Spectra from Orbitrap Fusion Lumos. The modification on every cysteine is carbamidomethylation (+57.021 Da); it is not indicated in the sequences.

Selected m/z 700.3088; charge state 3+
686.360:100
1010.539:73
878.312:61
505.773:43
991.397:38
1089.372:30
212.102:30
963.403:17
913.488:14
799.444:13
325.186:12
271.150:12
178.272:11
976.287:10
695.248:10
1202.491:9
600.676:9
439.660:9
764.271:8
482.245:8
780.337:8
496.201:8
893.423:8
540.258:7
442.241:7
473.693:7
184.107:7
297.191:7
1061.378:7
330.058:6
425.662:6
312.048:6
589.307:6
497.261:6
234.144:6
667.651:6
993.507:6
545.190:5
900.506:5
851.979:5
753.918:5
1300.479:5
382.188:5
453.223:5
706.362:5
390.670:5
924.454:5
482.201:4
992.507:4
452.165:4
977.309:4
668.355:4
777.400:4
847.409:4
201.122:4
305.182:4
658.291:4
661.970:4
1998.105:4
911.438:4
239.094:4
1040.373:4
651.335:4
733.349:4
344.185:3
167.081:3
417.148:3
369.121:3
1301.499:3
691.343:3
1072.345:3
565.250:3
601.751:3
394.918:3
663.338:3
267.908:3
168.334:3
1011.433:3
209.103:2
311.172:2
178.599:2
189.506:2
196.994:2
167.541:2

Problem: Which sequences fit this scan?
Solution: RNT[+79.9663]QDS[+79.9663]NLPNIPFHASK
Reliability: 0.99

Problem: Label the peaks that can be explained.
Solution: internal-PN-CO 184.107, internal-HA 209.103, internal-PN 212.102, y2 234.144, b2 271.150, y3 305.182, internal-NLP 325.186, internal-PFH 382.188, b7-H3PO4++ 439.660, y4 442.241, b3 452.165, internal-PFHA 453.223, b4-H3PO4 482.245, b8-H3PO4++ 496.201, y9-NH3++ 497.261, y9++ 505.773, internal-PFHAS 540.258, b8++ 545.190, y5 589.307, b10-H3PO4++ 601.751, b11-H3PO4++ 658.291, prec-H3PO4+++ 667.651, y6-H2O 668.355, y6 686.360, b5 695.248, internal-PNIPFH 706.362, b6-H3PO4 764.271, y7 799.444, b7-H3PO4 878.312, y8 913.488, b7 976.287, b8-H3PO4 991.397, y9-NH3 993.507, y9 1010.539, a8 1061.378, b8-NH3 1072.345, b8 1089.372, b10-H3PO4 1202.491, b10 1300.479, b10 13C 1301.499

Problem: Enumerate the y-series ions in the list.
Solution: y2, y3, y4, y5, y6, y7, y8 and y9.